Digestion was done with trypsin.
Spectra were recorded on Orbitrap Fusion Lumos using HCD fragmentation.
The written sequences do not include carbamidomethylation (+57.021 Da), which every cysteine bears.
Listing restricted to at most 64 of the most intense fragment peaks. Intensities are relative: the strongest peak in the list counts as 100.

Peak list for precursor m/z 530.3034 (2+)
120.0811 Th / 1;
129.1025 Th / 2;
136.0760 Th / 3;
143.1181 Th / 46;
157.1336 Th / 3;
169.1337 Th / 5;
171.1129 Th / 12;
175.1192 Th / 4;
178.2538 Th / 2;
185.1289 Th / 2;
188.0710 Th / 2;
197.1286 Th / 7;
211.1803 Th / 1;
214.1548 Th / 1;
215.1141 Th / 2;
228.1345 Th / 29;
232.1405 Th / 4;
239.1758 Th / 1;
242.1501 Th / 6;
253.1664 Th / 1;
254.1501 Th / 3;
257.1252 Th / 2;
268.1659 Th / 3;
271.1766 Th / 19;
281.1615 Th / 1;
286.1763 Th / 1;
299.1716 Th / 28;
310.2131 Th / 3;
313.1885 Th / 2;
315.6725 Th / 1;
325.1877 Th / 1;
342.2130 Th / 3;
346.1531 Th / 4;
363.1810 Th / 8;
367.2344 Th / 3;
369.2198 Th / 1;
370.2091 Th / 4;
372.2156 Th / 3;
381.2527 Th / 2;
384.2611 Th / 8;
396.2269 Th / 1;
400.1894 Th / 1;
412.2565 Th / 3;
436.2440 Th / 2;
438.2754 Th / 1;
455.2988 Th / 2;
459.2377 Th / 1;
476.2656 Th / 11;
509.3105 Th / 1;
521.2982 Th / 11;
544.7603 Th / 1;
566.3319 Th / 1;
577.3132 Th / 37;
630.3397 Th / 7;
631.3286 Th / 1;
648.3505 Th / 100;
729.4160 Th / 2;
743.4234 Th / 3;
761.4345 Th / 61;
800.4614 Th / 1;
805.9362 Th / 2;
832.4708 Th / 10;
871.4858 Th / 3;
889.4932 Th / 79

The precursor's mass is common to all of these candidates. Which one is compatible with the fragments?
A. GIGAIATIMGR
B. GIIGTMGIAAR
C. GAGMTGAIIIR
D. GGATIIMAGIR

A, that is, GIGAIATIMGR. Matched ions (b and y): 13 for A, 5 for B, 1 for C and 1 for D.

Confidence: 99%
Marked peaks: {"143.12": "a2", "157.13": "int. AI-CO", "171.11": "b2", "175.12": "y1", "185.13": "int. AI", "215.11": "y2-NH3", "228.13": "b3", "232.14": "y2", "242.15": "int. IGA", "268.17": "int. IAT-H2O", "271.18": "a4", "281.16": "b4-H2O", "286.18": "int. IAT", "299.17": "b4", "313.19": "int. GAIA", "315.67": "y6-H2O^2", "346.15": "y3-NH3", "363.18": "y3", "372.22": "y7-H2O^2", "384.26": "a5", "412.26": "b5", "436.24": "y9-H2O^2", "459.24": "y4-NH3", "476.27": "y4", "521.30": "p-H2O^2", "566.33": "b7-H2O", "577.31": "y5", "630.34": "y6-H2O", "631.33": "y6-NH3", "648.35": "y6", "743.42": "y7-H2O", "761.43": "y7", "832.47": "y8", "871.49": "y9-H2O", "889.49": "y9"}